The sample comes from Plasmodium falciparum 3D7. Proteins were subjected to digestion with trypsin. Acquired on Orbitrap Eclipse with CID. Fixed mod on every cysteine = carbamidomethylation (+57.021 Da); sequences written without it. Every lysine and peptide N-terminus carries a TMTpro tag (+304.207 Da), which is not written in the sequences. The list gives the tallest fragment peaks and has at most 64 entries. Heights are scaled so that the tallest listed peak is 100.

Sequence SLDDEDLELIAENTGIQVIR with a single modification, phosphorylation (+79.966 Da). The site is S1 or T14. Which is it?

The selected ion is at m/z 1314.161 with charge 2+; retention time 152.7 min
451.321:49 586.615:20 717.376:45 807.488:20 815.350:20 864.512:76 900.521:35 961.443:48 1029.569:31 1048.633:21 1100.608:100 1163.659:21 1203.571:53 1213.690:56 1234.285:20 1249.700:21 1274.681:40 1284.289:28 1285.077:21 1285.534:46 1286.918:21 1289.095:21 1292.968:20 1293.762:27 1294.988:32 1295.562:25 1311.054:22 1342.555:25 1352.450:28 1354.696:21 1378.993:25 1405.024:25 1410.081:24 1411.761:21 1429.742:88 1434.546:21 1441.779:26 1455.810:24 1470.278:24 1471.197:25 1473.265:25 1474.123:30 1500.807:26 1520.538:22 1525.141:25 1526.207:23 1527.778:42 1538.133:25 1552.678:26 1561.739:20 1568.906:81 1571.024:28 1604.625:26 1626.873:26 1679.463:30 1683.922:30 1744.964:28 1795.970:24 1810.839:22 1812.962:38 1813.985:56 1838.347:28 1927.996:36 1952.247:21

Checked against y10 at 1100.608, y11 at 1213.690 and y14 at 1568.906: S1 fits, no fit for T14. site: S1 | peptide: S[Phospho]LDDEDLELIAENTGIQVIR.

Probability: 99%
Fragment matches: {"1100.608": "y10", "1429.742": "b10-H3PO4", "1568.906": "y14", "1213.690": "y11", "1203.571": "b8-H3PO4", "961.443": "b6-H3PO4", "717.376": "b4-H3PO4", "1812.962": "y16", "1927.996": "y17", "900.521": "y8", "1029.569": "y9", "1683.922": "y15", "1795.970": "y16-NH3", "1455.810": "y13", "815.350": "b4"}